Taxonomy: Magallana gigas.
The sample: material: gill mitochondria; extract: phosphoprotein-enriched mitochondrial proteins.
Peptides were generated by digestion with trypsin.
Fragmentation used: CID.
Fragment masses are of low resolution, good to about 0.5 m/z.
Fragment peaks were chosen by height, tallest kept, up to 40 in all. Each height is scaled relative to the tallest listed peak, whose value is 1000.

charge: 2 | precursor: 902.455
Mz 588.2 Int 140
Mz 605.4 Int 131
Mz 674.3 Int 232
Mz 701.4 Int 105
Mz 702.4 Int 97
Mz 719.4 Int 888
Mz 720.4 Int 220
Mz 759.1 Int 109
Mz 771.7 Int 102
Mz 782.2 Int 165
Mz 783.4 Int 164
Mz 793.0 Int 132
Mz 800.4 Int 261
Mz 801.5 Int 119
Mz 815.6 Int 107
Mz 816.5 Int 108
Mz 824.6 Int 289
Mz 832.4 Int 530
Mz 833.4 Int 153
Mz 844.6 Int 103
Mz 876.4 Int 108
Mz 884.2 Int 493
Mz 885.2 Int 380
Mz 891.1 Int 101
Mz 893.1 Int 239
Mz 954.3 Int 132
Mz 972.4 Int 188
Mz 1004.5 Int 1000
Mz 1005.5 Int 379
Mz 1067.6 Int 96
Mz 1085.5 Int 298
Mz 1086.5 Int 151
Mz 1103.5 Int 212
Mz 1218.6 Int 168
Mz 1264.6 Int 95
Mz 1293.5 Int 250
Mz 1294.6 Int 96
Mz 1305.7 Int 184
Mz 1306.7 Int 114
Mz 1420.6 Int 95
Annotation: 605.4 -> y5; 719.4 -> y6 +N; 832.4 -> y7 +I; 1004.5 -> y9 +TA; 1103.5 -> y10 +V; 1218.6 -> y11 +D; 1305.7 -> y12 +S; 1420.6 -> y13 +D; 824.6 -> y15^2 +LN; 800.4 -> b8; 972.4 -> b10 +TA; 1085.5 -> b11 +I; 588.2 -> y5-NH3; 701.4 -> b7 or y6-H2O; 720.4 -> y6 isotope; 801.5 -> b8 isotope; 833.4 -> y7 isotope; 1005.5 -> y9 isotope; 1086.5 -> b11 isotope; 1306.7 -> y12 isotope
Proposed sequence: GVLNDSDVTAINSEITR, confident, 99%
Monoisotopic mass: 1802.9010 Da
Cleavages seen: 9 of 16